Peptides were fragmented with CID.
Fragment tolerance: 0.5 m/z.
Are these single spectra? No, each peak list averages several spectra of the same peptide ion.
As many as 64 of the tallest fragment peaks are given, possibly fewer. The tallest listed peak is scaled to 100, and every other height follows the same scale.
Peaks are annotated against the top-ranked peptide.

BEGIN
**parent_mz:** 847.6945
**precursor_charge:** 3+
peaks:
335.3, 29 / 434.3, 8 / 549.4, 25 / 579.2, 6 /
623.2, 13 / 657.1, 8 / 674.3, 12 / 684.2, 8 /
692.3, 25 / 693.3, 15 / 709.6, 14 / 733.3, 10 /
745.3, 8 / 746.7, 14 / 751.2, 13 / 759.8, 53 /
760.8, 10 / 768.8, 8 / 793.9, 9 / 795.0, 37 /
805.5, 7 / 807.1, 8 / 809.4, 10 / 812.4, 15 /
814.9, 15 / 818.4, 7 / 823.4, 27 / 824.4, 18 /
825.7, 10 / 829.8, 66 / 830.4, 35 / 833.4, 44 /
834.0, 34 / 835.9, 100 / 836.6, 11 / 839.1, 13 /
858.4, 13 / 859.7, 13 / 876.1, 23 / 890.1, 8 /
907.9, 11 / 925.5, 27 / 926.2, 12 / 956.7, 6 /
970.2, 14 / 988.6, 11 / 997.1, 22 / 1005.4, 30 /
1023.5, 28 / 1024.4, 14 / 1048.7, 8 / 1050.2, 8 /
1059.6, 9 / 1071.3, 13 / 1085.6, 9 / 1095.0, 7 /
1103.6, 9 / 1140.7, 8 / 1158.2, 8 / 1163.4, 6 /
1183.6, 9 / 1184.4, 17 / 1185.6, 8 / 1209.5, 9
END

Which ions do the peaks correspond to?
m/z 335.3: y2 +C(+57.02)R
m/z 434.3: y3 +V
m/z 549.4: y4 +D
m/z 823.4: y6 +NC(+57.02)
m/z 970.2: y7 +M(+15.99)
m/z 1071.3: y8 +T
m/z 759.8: y13^2+
m/z 833.4: y14^2+ +F
m/z 890.1: y15^2+ +L
m/z 925.5: y16^2+ +A
m/z 1023.5: b9
m/z 997.1: b18^2+
m/z 1184.4: b21^2+ +DVC(+57.02)
m/z 805.5: y6-H2O
m/z 674.3: b6-H2O
m/z 745.3: b7-H2O
m/z 858.4: b8-H2O
m/z 1095.0: b20-H2O^2+
m/z 824.4: y6 isotope
m/z 1024.4: b9 isotope

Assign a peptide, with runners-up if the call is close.
1. QDFTTVALFSADSSTM(+15.99)NC(+57.02)DVC(+57.02)R (confidence 0.99)

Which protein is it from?
Dolichyl-diphosphooligosaccharide--protein glycosyltransferase subunit 3 (ost3, Q8TFH3), residues 48 to 69.

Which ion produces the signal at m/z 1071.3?
The peak at m/z 1071.3 comes from y8, that is, the last 8 residues (TMNCDVCR), charge 1+.